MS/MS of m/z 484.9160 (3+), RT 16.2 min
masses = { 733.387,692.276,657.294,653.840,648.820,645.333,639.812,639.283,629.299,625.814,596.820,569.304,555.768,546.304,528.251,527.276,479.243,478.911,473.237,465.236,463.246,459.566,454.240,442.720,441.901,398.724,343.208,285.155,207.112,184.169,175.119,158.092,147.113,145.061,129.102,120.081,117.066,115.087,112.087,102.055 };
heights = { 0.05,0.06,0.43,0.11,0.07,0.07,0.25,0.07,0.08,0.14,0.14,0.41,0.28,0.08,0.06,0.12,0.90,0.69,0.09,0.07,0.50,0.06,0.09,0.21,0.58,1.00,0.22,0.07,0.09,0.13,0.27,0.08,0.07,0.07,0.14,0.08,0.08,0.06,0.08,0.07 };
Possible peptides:
1. ENRQEARPEPAR (secure)
Error: +2.2 ppm; Explained intensity: 81%; Bond coverage: 7 of 11; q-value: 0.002; Taxon: Homo sapiens; Cleavage: one end was not made by the enzyme; Order taken from the database: N2-R3, A6-R7, P8-E9, P10-A11
Interpreted peaks: 102.055 [a1], 112.087 [immonium R-NH3], 158.092 [y1-NH3], 175.119 [y1], 285.155 [y5++], 343.208 [y3], 398.724 [y7++], 441.901 [y11+++], 442.720 [b7++], 454.240 [y4-H2O], 463.246 [y8++], 478.911 [p-H2O+++], 479.243 [p-NH3+++], 527.276 [y9++], 528.251 [b4], 555.768 [b9++], 569.304 [y5], 629.299 [a5], 639.283 [b5-H2O], 639.812 [b11++], 653.840 [y11-NH3++], 657.294 [b5]

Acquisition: Source organism: Homo sapiens. Sample conditions: strain: HEK-293T; material: cells. Protease: trypsin. Acquisition: HCD on Q Exactive.